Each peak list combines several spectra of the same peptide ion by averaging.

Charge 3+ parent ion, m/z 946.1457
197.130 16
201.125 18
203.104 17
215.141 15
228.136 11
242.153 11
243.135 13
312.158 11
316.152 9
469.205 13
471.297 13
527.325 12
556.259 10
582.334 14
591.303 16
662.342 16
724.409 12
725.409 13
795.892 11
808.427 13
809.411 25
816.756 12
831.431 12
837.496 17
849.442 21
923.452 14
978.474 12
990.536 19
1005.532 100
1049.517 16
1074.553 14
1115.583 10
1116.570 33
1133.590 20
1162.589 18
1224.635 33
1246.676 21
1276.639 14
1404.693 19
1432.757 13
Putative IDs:
#1 ESVLKEYPQMAQWLQPVFASLDEK [0.90]
Modifications: none | Molecular formula: C130H198N30O39S | Matched intensity: 58% | Cleavages seen: 11 of 23 | Residues the ladder does not order: E1-V3, L4-Y7, P8-Q9, M10-A11, P16-V17, S20-K24
Marked peaks:
| m/z | ion |
|---|---|
| 197.13 | int. PV |
| 201.13 | int. SL |
| 242.15 | int. LQ |
| 316.15 | b3 |
| 556.26 | int. PQMAQ |
| 591.30 | y5 |
| 662.34 | y6 |
| 795.89 | b13²⁺ |
| 809.41 | y7 |
| 831.43 | b7-H2O |
| 849.44 | b7 |
| 1005.53 | y9 |
| 1074.55 | b9 |
| 1115.58 | y10-H2O |
| 1116.57 | y10-NH3 |
| 1133.59 | y10 |
| 1246.68 | y11 |
| 1276.64 | b11 |
| 1404.69 | b12 |
| 1432.76 | y12 |

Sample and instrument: Origin (species): Escherichia coli. Ion dissociation was performed by HCD.